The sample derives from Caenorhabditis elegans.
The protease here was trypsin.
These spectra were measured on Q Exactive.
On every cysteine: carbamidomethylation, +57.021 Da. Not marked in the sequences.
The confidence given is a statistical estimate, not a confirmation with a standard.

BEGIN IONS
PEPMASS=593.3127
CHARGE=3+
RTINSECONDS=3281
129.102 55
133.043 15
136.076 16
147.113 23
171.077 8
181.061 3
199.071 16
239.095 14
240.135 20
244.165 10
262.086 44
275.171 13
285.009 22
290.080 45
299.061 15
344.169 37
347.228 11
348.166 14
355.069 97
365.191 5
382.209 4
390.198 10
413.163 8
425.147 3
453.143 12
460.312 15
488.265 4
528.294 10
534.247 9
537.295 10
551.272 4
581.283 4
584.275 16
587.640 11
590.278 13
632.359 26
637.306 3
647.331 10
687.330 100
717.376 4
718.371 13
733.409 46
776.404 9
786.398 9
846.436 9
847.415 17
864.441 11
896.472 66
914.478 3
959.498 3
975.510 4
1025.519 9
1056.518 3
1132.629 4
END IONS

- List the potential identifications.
  QVHWLAEKVPAEDGAK (firm)

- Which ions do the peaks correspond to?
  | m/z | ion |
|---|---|
| 147.11 | y1+ |
| 275.17 | y3+ |
| 390.20 | y4+ |
| 590.28 | y6+ |
| 687.33 | y7+ |
| 344.17 | y7++ |
| 786.40 | y8+ |
| 365.19 | b3+ |
| 551.27 | b4+ |
| 864.44 | b7+ |
| 129.10 | y1-H2O+ |
| 1025.52 | y10-H2O+ |
| 348.17 | b3-NH3+ |
| 534.25 | b4-NH3+ |
| 647.33 | b5-NH3+ |
| 717.38 | b6-H2O+ |
| 718.37 | b6-NH3+ |
| 847.42 | b7-NH3+ |
| 975.51 | b8-NH3+ |
| 537.30 | b9-H2O++ |
| 587.64 | prec-NH3+++ |
Likely interfering peptide: CEYTGDLTVK [z=2] - b2+ 290.08, y3+ 347.23, b3+ 453.14, y4+ 460.31, y6+ 632.36, y7+ 733.41, y8+ 896.47